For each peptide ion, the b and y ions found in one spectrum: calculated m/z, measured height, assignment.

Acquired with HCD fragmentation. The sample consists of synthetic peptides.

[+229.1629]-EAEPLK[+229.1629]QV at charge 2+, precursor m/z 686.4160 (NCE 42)
(246.1448 20)(y2)  (359.2128 769)(b1)  (407.2734 10)(y5++)  (430.2499 539)(b2)
(559.2925 999)(b3)  (563.8472 210)(b6++)  (603.4027 320)(y3)  (627.8765 80)(b7++)
(716.4868 60)(y4)  (769.4293 180)(b5)  (813.5396 529)(y5)  (942.5822 80)(y6)
(1013.6193 90)(y7)

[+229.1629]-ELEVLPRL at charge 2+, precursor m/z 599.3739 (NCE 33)
(132.1019 30)(y1)  (359.2128 579)(b1)  (385.2558 260)(y3)  (472.2969 240)(b2)
(498.3398 130)(y4)  (533.8265 539)(b7++)  (597.4083 549)(y5)  (601.3395 879)(b3)
(700.4079 889)(b4)  (726.4509 240)(y6)  (813.4919 999)(b5)  (839.5349 470)(y7)

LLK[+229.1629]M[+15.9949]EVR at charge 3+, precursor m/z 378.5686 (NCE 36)
(175.1190 617)(y1)  (227.1754 88)(b2)  (274.1874 999)(y2)  (403.2299 162)(y3)
(454.2653 220)(y5++)  (510.8073 88)(y6++)  (550.2654 118)(y4)  (584.4333 29)(b3)